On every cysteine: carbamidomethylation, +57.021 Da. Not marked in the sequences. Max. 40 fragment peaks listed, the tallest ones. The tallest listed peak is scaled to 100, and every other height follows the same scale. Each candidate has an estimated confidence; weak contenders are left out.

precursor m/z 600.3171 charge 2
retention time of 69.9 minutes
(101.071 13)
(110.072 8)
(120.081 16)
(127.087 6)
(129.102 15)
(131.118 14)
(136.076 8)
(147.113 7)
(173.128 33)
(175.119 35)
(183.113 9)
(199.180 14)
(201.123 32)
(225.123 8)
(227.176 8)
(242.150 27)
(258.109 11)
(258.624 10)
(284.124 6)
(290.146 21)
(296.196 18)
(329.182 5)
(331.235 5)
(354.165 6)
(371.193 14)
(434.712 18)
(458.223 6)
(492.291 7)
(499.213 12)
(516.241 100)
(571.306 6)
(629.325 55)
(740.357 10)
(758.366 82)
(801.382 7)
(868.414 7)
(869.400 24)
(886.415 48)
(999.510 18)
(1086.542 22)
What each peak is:
175.119 y1
290.146 y2
516.241 y4
629.325 y5
758.366 y6
999.510 y8
1086.542 y9
201.123 b2
571.306 b5
499.213 y4-NH3
740.357 y6-H2O
868.414 y7-H2O
869.400 y7-NH3
434.712 y7-H2O++
183.113 b2-H2O
296.196 b3-H2O
173.128 a2
242.150 internal LQ
258.109 internal QE
329.182 internal SLQ
371.193 internal LQE
458.223 internal SLQE
101.071 immonium Q
Rank 1: LSLQELPEDR
ID confidence: 0.99
Other possibilities: none found
PTMs: none
Formula: C51H86N14O19
Theoretical neutral mass: 1198.6194 Da
Precursor mass error: +0.2 ppm
Matched intensity: 75%
Cleavages seen: 7 of 9
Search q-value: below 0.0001
Protein: Protein NDNF (NDNF, Q8TB73)
Protein positions: 90-99
Organism: Homo sapiens
Precursor neutral mass: 1198.620 Da
Residues whose order the peaks leave open: L3-Q4, P7-E8

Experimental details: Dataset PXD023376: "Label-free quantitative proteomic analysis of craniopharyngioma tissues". The origin of the sample is Homo sapiens. The protease used was trypsin. Instrument and fragmentation method: Q Exactive Plus, HCD.